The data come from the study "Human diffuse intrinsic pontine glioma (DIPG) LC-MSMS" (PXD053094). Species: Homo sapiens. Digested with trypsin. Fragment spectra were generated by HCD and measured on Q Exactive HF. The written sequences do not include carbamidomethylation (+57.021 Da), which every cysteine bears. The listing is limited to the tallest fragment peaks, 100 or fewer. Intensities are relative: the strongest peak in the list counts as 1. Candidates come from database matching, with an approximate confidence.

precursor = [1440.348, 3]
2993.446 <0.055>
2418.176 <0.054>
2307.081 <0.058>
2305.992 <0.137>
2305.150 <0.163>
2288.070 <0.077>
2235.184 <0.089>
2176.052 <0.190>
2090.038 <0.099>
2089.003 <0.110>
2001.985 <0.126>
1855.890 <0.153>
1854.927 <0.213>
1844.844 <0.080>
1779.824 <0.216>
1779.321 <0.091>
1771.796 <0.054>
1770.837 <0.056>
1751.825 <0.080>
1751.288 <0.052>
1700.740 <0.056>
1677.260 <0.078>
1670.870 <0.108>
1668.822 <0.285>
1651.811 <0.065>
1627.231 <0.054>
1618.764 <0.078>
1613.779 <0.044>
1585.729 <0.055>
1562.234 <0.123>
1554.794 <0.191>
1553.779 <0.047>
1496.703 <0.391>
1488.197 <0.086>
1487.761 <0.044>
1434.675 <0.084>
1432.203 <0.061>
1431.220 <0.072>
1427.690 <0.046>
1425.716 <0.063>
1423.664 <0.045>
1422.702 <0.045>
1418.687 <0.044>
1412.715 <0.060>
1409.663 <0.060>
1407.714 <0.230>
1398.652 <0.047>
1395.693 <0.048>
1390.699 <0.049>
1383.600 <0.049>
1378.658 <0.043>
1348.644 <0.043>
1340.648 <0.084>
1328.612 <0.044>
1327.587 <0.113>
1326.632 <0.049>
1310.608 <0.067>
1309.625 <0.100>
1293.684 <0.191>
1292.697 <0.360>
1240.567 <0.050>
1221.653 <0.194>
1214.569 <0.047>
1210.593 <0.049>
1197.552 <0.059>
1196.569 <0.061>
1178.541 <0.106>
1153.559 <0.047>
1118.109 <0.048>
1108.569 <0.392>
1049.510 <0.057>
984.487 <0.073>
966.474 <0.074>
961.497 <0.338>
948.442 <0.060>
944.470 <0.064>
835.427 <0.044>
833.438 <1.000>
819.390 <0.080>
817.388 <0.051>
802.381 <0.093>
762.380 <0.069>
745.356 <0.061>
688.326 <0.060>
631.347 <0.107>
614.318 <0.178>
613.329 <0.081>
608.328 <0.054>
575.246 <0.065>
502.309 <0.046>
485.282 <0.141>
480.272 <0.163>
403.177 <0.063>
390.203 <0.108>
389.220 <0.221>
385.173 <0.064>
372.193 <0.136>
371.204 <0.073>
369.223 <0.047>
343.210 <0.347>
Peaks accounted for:
| m/z | ion |
|---|---|
| 343.21 | y3 |
| 480.27 | y4 |
| 608.33 | y5 |
| 833.44 | y7 |
| 961.50 | y8 |
| 1108.57 | y9 |
| 1221.65 | y10 |
| 1292.70 | y11 |
| 1407.71 | y12 |
| 1554.79 | y13 |
| 1668.82 | y14 |
| 1854.93 | y15 |
| 2001.99 | y16 |
| 2089.00 | y17 |
| 2176.05 | y18 |
| 2418.18 | y20 |
| 1496.70 | y25++ |
| 1562.23 | y26++ |
| 1677.26 | y28++ |
| 1779.32 | y30++ |
| 1844.84 | y31++ |
| 389.22 | b3 |
| 502.31 | b4 |
| 631.35 | b5 |
| 762.38 | b6 |
| 966.47 | b8 |
| 1196.57 | b10 |
| 1327.59 | b11 |
| 944.47 | y8-NH3 |
| 1390.70 | y12-NH3 |
| 1651.81 | y14-NH3 |
| 2288.07 | y19-NH3 |
| 1488.20 | y25-NH3++ |
| 371.20 | b3-H2O |
| 372.19 | b3-NH3 |
| 485.28 | b4-NH3 |
| 613.33 | b5-H2O |
| 614.32 | b5-NH3 |
| 745.36 | b6-NH3 |
| 802.38 | b7-NH3 |
| 1049.51 | b9-H2O |
| 1178.54 | b10-H2O |
| 1434.68 | precursor-NH3+++ |
| 390.20 | int(FLE) |
| 575.25 | int(PTDNF) |
| 1779.82 | y30++ isotope |
Peptide: QIFLEMGFTEMPTDNFIESSFWNFDALFQPQQHPAR
Posterior probability: 99%
Competing matches: -
PTMs: none
Elemental formula: C199H280N48O57S2
Share of listed intensity explained: 67%
Cleavages seen: 23 of 35
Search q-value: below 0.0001
Source protein: Phenylalanine--tRNA ligase alpha subunit (FARSA, Q9Y285)
Species: Homo sapiens